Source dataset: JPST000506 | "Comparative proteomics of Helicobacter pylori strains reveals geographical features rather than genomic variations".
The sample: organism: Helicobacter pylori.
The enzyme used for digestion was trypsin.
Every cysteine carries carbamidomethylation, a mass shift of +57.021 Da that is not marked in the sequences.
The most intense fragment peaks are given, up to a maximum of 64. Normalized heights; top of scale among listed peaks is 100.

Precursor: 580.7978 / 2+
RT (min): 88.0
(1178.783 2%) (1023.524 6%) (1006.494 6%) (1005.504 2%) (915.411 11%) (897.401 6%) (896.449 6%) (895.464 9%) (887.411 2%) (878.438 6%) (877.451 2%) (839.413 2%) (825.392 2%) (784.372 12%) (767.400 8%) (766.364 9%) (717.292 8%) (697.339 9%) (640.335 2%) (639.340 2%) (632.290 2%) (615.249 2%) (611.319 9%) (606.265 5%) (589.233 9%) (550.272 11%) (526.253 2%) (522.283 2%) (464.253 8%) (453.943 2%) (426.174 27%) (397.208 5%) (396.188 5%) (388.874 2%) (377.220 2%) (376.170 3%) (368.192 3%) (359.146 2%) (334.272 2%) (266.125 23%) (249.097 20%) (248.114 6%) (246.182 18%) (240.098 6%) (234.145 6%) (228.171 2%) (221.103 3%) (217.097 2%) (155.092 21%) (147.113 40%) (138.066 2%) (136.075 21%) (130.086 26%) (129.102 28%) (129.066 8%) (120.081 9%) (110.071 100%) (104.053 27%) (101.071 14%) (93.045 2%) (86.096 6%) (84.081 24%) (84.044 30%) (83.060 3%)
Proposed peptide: HQQGVFSMVK
ID confidence: secure, 99%
Formula: C51H81N15O14S; Error: +0.2 ppm; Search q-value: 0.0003; Protein: Uridylate kinase (pyrH, P56106); Residues: 231-240
Assignments:
(1178.783 2%)(?) (1023.524 6%)(y9) (1006.494 6%)(y9-NH3) (1005.504 2%)(y9-H2O) (915.411 11%)(b8) (897.401 6%)(b8-H2O) (896.449 6%)(?) (895.464 9%)(y8) (887.411 2%)(a8) (878.438 6%)(y8-NH3) (877.451 2%)(y8-H2O) (839.413 2%)(?) (825.392 2%)(?) (784.372 12%)(b7) (767.400 8%)(?) (766.364 9%)(b7-H2O) (717.292 8%)(?) (697.339 9%)(b6) (640.335 2%)(?) (639.340 2%)(?) (632.290 2%)(?) (615.249 2%)(?) (611.319 9%)(y5) (606.265 5%)(?) (589.233 9%)(?) (550.272 11%)(b5) (526.253 2%)(?) (522.283 2%)(?) (464.253 8%)(y4) (453.943 2%)(?) (426.174 27%)(?) (397.208 5%)(?) (396.188 5%)(?) (388.874 2%)(?) (377.220 2%)(y3) (376.170 3%)(b3-H2O) (368.192 3%)(?) (359.146 2%)(?) (334.272 2%)(?) (266.125 23%)(b2) (249.097 20%)(b2-NH3) (248.114 6%)(b2-H2O) (246.182 18%)(y2) (240.098 6%)(?) (234.145 6%)(?) (228.171 2%)(y2-H2O) (221.103 3%)(?) (217.097 2%)(?) (155.092 21%)(?) (147.113 40%)(y1) (138.066 2%)(?) (136.075 21%)(?) (130.086 26%)(y1-NH3) (129.102 28%)(y1-H2O) (129.066 8%)(?) (120.081 9%)(imm F) (110.071 100%)(imm H) (104.053 27%)(imm M) (101.071 14%)(imm Q) (93.045 2%)(?) (86.096 6%)(?) (84.081 24%)(imm K-NH3) (84.044 30%)(imm Q-NH3) (83.060 3%)(?)